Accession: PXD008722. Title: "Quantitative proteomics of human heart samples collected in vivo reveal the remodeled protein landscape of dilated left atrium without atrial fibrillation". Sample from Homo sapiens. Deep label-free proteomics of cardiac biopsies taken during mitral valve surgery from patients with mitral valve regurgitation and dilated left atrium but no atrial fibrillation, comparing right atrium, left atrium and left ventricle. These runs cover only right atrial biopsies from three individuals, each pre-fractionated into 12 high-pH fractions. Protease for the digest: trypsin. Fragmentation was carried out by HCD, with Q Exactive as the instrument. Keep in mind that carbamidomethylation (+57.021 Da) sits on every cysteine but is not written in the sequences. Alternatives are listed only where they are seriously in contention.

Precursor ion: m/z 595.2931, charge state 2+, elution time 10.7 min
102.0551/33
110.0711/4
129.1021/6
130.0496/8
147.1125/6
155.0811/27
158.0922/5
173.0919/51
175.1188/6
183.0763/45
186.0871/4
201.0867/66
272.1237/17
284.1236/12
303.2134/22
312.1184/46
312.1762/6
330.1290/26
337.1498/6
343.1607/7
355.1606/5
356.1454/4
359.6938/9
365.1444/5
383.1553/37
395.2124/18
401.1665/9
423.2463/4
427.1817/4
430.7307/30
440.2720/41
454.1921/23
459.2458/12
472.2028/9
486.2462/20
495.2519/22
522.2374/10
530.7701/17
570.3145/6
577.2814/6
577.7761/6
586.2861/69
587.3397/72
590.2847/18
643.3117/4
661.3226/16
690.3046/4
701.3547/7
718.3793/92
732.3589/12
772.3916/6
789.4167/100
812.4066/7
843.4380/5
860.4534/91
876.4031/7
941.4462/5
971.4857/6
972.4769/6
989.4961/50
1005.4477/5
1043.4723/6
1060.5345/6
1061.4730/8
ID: EAEAAMFHRK (confidence 0.99)
Chemical formula: C51H80N16O15S
Monoisotopic mass: 1188.5710 Da
Mass error: +0.6 ppm
Matched intensity: 84%
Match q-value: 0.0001
From protein: Isoform M1 of Pyruvate kinase PKM (PKM, P14618-2)
Organism: Homo sapiens
Neutral mass: 1188.572 Da
Peaks accounted for: 147.1125: y1, 303.2134: y2, 440.2720: y3, 587.3397: y4, 718.3793: y5, 359.6938: y5²⁺, 789.4167: y6, 395.2124: y6²⁺, 860.4534: y7, 430.7307: y7²⁺, 989.4961: y8, 495.2519: y8²⁺, 1060.5345: y9, 530.7701: y9²⁺, 201.0867: b2, 330.1290: b3, 401.1665: b4, 472.2028: b5, 1043.4723: b9, 522.2374: b9²⁺, 129.1021: y1-H2O, 423.2463: y3-NH3, 570.3145: y4-NH3, 701.3547: y5-NH3, 772.3916: y6-NH3, 971.4857: y8-H2O, 972.4769: y8-NH3, 486.2462: y8-H2O²⁺, 183.0763: b2-H2O, 312.1184: b3-H2O, 383.1553: b4-H2O, 454.1921: b5-H2O, 102.0551: a1, 173.0919: a2, 586.2861: precursor-H2O²⁺, 272.1237: int AEA, 343.1607: int AEAA, 110.0711: imm. H